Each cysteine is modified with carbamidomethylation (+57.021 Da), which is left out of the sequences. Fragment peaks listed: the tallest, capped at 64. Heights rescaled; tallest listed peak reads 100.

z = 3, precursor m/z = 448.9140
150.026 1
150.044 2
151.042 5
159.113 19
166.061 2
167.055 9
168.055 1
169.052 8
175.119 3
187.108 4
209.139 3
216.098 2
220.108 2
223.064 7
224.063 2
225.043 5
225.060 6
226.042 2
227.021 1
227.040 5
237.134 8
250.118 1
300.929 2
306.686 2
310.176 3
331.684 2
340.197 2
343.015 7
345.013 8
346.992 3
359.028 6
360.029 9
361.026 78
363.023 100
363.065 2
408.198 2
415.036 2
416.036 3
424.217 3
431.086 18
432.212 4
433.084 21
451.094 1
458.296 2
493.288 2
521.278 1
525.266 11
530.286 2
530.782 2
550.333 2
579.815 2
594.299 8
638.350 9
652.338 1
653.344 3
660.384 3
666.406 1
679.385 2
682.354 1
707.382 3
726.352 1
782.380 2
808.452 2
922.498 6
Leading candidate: SVVHNGIITNYK
Estimated confidence: 0.99
Could also be: none in contention
Chemical formula: C60H97N17O18 | Monoisotopic mass: 1343.7197 Da | Error: +0.3 ppm | Intensity explained: 17% | Measured neutral mass: 1343.720 Da | Termini: one end was not made by the enzyme
Explained peaks:
  159.113 a2+
  525.266 y4+
  638.350 y5+
  594.299 b6+
  922.498 y8+
  187.108 b2+
  424.217 y3+
  310.176 y2+
  707.382 b7+
  530.782 y9++ iso1
  808.452 y7+
  579.815 y10++
  530.286 y9++
  679.385 a7+
  521.278 y9-H2O++

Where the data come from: The sample: organism: Botrytis cinerea; strain: B05.10; material: mycelium; genotype: wild type; medium: YEPD; extract: anti-lactyllysine enriched tryptic peptides. Digest: trypsin. These are HCD spectra acquired on Q Exactive HF.